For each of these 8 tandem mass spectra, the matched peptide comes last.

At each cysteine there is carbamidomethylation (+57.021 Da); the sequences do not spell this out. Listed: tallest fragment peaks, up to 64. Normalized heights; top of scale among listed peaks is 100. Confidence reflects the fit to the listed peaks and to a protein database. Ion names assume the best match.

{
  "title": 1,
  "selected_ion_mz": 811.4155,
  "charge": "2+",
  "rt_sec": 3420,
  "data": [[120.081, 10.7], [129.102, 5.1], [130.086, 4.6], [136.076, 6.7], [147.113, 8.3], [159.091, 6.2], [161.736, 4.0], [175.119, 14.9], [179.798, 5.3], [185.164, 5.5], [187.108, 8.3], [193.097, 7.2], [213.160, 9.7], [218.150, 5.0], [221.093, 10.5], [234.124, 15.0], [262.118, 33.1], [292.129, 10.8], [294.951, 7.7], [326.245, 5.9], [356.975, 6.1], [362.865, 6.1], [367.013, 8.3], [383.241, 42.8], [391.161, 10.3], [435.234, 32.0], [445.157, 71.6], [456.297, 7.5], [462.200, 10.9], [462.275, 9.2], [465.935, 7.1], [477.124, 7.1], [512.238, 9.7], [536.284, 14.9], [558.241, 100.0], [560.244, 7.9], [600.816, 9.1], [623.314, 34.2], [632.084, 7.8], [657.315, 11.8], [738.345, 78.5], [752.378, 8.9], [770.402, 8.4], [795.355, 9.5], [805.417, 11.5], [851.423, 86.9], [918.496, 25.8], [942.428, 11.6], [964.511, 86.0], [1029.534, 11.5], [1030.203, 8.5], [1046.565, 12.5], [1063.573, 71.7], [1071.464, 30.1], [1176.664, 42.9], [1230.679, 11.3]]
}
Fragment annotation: Y immonium (136.08); y1 (175.12); internal IV-28 (185.16); internal IV (213.16); internal IVL (326.25); y3 (435.23); y4 (536.28); y5 (623.31); y6 (738.35); y7 (851.42); y8 (964.51); y9-17 (1046.57); y9 (1063.57); y10 (1176.66)
First choice: [Carbamyl]-KNCIVLIDSTPYR - 90%
Backbone bonds with an ion: 9 of 12 | Source protein: Small ribosomal subunit protein eS8 (RPS8, P62241) | Precursor neutral mass: 1620.816 Da

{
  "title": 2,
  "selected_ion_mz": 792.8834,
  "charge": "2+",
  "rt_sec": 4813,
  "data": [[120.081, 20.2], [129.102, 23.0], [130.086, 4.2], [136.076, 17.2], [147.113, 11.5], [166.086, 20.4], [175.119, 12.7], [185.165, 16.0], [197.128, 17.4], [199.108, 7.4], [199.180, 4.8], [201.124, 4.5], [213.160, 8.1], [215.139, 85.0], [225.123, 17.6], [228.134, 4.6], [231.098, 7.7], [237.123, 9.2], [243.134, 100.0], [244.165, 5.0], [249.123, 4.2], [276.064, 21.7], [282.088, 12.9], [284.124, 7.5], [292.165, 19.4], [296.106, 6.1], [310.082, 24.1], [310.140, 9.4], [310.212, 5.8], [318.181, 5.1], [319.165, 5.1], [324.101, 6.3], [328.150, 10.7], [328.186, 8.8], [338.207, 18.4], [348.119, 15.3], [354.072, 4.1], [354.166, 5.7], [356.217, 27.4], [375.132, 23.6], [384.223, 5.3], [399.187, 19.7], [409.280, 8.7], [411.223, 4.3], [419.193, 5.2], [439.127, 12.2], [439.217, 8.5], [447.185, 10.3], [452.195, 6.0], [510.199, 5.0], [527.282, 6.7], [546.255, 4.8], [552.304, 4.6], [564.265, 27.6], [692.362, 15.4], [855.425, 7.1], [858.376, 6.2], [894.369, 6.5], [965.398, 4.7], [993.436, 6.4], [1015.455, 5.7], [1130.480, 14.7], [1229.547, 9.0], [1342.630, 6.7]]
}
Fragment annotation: F immonium (120.08); Y immonium (136.08); y1 (166.09); internal LV-28 (185.17); internal PT (199.11); internal LV (213.16); a2 (215.14); b2-18 (225.12); internal TE (231.10); y2 (237.12); b2 (243.13); internal DC (276.06); internal YK (292.17); internal CY-28 (296.11); internal PTE-18 (310.14); internal CY (324.10); internal PTE (328.15); internal LVD (328.19); b3-18 (338.21); b3 (356.22); internal VDC (375.13); internal PTEA (399.19); internal DCY (439.13); internal CYK (452.20); y5-18 (546.26); b5-18 (552.30); y5 (564.27); y6 (692.36); y7 (855.43); y8 (1015.46); y9 (1130.48); y10 (1229.55); y11 (1342.63)
First choice: ELLVDCYKPTEAF - 99%
Backbone bonds with an ion: 9 of 12 | Source protein: Protein phosphatase 1 regulatory subunit 14B (PPP1R14B, Q96C90) | Precursor neutral mass: 1583.752 Da

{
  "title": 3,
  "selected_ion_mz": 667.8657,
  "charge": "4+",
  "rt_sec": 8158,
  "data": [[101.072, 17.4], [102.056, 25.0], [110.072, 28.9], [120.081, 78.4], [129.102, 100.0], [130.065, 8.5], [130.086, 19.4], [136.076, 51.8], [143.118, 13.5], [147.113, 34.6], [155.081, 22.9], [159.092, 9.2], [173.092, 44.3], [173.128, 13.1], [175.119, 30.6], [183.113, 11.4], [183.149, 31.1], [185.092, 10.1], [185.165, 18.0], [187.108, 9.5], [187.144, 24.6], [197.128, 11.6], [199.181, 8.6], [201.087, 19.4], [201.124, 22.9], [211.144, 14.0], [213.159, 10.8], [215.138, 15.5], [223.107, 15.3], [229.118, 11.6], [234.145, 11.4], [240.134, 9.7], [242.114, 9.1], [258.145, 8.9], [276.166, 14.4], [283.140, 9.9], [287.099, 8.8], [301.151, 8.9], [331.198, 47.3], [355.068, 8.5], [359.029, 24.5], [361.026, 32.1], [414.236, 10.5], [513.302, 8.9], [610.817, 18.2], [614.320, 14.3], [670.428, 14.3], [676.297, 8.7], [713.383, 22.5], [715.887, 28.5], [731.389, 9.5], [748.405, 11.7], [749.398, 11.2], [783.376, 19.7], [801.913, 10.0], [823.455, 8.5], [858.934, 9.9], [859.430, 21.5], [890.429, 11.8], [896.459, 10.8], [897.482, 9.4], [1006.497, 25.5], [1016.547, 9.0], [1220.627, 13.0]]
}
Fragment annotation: Q immonium (101.07); E immonium (102.06); F immonium (120.08); y1-18 (129.10); y1-17 (130.09); y1 (147.11); b2-17 (183.11); y2 (234.15); b5-17^2+ (242.11); y3 (331.20); y10^2+ (610.82); y12^2+ (715.89); y7 (859.43); y8 (1006.50); y10 (1220.63)
First choice: KAENGKLVINGNPITIFQERDPSK - 90%
Backbone bonds with an ion: 7 of 23 | Source protein: Glyceraldehyde-3-phosphate dehydrogenase (GAPDH, P04406) | Precursor neutral mass: 2667.434 Da

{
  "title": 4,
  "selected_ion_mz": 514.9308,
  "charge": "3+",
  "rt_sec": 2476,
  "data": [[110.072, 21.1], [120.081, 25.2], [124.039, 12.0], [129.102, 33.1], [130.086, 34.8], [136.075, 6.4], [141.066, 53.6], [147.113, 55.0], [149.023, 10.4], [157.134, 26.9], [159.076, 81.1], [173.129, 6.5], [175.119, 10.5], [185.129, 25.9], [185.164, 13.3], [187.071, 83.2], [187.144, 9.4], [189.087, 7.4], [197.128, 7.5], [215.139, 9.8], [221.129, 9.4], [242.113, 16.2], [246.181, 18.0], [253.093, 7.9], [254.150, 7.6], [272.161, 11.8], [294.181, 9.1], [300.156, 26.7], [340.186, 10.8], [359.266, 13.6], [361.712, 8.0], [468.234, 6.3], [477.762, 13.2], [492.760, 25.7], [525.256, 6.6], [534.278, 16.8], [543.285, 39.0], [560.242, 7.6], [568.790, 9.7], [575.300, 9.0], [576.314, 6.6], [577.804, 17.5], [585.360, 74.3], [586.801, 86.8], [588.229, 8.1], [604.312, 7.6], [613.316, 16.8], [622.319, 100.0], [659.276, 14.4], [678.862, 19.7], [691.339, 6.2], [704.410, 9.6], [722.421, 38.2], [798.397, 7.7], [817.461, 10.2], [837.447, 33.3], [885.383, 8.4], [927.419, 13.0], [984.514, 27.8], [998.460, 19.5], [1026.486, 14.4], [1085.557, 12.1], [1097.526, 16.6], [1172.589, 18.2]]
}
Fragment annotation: H immonium (110.07); F immonium (120.08); y1-18 (129.10); y1-17 (130.09); y1 (147.11); internal IA-28 (157.13); a2 (159.08); internal IA (185.13); b2 (187.07); internal ST (189.09); y2 (246.18); internal DH (253.09); a3 (272.16); b3 (300.16); internal PEL (340.19); y3 (359.27); y6^2+ (361.71); y8^2+ (492.76); y9-18^2+ (534.28); y9^2+ (543.29); y5 (585.36); y10^2+ (586.80); y11-18^2+ (613.32); y11^2+ (622.32); y12^2+ (678.86); y6-18 (704.41); y6 (722.42); y7 (837.45); y8 (984.51); y9 (1085.56); y10 (1172.59)
First choice: GEIASTFDHPELVK - 99%
Backbone bonds with an ion: 11 of 13 | Source protein: T-complex protein 1 subunit beta (CCT2, P78371) | Precursor neutral mass: 1541.771 Da

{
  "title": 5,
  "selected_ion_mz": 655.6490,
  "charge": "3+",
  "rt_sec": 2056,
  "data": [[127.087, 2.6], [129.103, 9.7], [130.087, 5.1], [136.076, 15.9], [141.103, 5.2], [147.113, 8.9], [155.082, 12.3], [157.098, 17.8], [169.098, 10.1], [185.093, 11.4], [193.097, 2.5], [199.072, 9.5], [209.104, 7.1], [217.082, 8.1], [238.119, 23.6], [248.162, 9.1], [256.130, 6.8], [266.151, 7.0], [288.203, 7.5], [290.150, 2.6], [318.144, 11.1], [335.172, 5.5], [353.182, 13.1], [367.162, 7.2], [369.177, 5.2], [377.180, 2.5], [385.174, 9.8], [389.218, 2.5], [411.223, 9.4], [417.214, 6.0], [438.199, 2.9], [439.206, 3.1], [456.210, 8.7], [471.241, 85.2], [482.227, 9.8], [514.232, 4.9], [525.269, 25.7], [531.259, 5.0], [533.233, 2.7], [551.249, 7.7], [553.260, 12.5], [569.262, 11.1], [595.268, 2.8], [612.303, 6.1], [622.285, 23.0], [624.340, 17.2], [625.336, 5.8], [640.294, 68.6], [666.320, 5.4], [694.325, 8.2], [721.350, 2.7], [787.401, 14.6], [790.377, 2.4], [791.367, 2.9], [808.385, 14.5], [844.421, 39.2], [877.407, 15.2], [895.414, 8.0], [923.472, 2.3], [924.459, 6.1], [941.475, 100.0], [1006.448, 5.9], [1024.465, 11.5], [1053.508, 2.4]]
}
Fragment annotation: internal PG-28 (127.09); y1-18 (129.10); y1-17 (130.09); Y immonium (136.08); internal PA-28 (141.10); y1 (147.11); internal PG (155.08); a2 (157.10); internal PA (169.10); b2 (185.09); internal SE-18 (199.07); internal SE (217.08); internal PAS-18 (238.12); y2 (248.16); internal PAS (256.13); internal PPA (266.15); internal PGY (318.14); b4-18 (335.17); b4 (353.18); internal EAPA (369.18); internal YVN (377.18); internal PASE (385.17); y3 (411.22); internal PGYV (417.21); internal PASEA (456.21); y8^2+ (471.24); internal PPASE (482.23); y4 (525.27); internal PGYVN (531.26); b6-18 (551.25); internal PPASEA (553.26); b6 (569.26); a7 (612.30); b7-18 (622.29); y5 (624.34); b7 (640.29); internal PGYVNY (694.33); y6 (787.40); b9-18 (790.38); b9 (808.39); y7 (844.42); b10-18 (877.41); b10 (895.41); y8-18 (923.47); y8-17 (924.46); y8 (941.48); b11-18 (1006.45); b11 (1024.47)
First choice: SPPASEAPASEPGYVNYTK - 98%
Backbone bonds with an ion: 14 of 18 | Source protein: DDB1- and CUL4-associated factor 15 (DCAF15, Q66K64) | Precursor neutral mass: 1963.925 Da

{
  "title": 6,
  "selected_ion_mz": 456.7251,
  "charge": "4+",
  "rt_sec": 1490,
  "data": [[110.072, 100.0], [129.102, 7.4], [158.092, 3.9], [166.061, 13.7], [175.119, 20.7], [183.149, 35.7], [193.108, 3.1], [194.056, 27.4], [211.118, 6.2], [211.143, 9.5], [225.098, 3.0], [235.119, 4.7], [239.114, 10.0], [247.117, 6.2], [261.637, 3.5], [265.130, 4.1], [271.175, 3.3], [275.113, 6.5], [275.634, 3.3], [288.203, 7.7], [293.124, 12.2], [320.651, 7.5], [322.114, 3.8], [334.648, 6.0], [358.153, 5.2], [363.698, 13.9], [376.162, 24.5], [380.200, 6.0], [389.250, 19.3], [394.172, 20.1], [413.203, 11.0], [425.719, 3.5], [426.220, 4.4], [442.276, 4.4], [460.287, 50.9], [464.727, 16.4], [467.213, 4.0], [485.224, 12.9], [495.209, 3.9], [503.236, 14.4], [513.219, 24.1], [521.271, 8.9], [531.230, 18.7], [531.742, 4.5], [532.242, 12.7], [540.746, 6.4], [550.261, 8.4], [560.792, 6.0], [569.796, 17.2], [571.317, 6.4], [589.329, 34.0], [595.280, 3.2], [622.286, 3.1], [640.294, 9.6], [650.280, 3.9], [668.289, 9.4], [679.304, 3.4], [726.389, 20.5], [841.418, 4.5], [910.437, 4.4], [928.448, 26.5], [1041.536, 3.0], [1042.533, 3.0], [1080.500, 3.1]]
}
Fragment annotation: H immonium (110.07); y1-17 (158.09); y1 (175.12); internal PI-28 (183.15); internal TH-28 (211.12); internal PI (211.14); internal HP (235.12); internal TH (239.11); y2-17 (271.18); b4^2+ (275.11); y2 (288.20); y6^2+ (363.70); y10^3+ (380.20); y3 (389.25); internal PISD (413.20); y4-18 (442.28); y4 (460.29); y8^2+ (464.73); y9^2+ (521.27); internal PISDH (550.26); y10-18^2+ (560.79); y10^2+ (569.80); y5-18 (571.32); y5 (589.33); internal PISDHE (679.30); y6 (726.39); y7 (841.42); y8-18 (910.44); y8 (928.45); y9 (1041.54); y9 iso1 (1042.53)
First choice: [Acetyl]-HMTHHPISDHEATLR - 90%
Backbone bonds with an ion: 11 of 14 | Precursor neutral mass: 1822.871 Da

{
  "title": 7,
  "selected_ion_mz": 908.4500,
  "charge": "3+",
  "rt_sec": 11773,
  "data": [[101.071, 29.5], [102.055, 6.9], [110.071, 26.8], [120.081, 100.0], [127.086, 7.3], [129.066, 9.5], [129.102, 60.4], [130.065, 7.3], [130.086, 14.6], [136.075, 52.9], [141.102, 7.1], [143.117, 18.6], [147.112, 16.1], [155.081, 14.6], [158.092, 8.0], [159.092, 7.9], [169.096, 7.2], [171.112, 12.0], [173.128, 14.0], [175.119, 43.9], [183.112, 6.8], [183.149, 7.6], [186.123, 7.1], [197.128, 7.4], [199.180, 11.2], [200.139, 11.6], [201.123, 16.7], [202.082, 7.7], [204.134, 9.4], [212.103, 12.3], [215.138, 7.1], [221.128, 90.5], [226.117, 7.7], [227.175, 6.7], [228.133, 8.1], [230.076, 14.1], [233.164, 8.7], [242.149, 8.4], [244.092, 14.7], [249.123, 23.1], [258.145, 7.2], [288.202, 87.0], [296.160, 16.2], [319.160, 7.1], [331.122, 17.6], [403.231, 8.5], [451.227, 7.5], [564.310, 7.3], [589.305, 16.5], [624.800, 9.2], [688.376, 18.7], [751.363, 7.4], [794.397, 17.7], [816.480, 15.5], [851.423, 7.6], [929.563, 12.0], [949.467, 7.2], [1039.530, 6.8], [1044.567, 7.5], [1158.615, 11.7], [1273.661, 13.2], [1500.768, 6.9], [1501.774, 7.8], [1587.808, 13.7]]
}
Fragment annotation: Q immonium (101.07); F immonium (120.08); internal GI-28 (143.12); y1-17 (158.09); W immonium (159.09); internal GI (171.11); internal IS-28 (173.13); y1 (175.12); internal IS-18 (183.11); internal II-28 (199.18); internal IS (201.12); internal SGG (202.08); a2 (221.13); internal II (227.18); internal GGI (228.13); internal ND (230.08); internal QI (242.15); internal DQ (244.09); b2 (249.12); internal ISG (258.15); y2 (288.20); internal NDT (331.12); y3 (403.23); y4 (589.31); y5 (688.38); y14^2+ (794.40); y6 (816.48); y7 (929.56); y8 (1044.57); y9 (1158.62); y10 (1273.66); y13 (1500.77); y13 iso1 (1501.77); y14 (1587.81)
First choice: TFNDTSDQIISGGIDNDIKVWDLR with an M+1 precursor - 90%
Backbone bonds with an ion: 13 of 23 | Source protein: U5 small nuclear ribonucleoprotein 40 kDa protein (SNRNP40, Q96DI7) | Precursor neutral mass: 2722.328 Da (M+1 peak)

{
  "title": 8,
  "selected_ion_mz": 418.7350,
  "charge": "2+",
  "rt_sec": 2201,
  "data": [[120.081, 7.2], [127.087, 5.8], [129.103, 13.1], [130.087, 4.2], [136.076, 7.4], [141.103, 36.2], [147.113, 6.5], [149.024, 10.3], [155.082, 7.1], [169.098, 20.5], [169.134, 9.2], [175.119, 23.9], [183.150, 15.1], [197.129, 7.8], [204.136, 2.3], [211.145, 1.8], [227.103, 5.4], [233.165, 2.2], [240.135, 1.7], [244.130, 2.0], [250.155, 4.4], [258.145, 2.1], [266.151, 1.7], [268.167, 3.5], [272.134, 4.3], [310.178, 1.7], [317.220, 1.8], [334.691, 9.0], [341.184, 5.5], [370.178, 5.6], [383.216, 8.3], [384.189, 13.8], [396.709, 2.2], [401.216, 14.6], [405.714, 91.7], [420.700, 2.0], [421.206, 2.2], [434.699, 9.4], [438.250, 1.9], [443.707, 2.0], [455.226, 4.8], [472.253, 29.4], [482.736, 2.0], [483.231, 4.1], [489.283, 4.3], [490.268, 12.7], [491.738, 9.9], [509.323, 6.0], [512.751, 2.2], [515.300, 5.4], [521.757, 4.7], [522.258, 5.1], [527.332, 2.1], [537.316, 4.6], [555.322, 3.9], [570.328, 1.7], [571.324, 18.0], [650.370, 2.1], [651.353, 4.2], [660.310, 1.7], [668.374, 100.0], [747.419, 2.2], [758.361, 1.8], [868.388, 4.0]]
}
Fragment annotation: a2 (141.10); b2 (169.10); internal PV-28 (169.13); y1 (175.12); internal PV (197.13); internal PE (227.10); b3 (266.15); internal PVA (268.17); y6^2+ (334.69); y7^2+ (383.22); y3-17 (384.19); y3 (401.22); y4-17 (455.23); y4 (472.25); b6-18 (515.30); y5 (571.32); y6-18 (650.37); y6-17 (651.35); y6 (668.37); y7-18 (747.42)
First choice: APPVAPER - 99%
Backbone bonds with an ion: 6 of 7 | Source protein: Reticulon-4 (RTN4, Q9NQC3) | Precursor neutral mass: 835.455 Da

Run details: Organism: Homo sapiens. Ion dissociation was performed by HCD.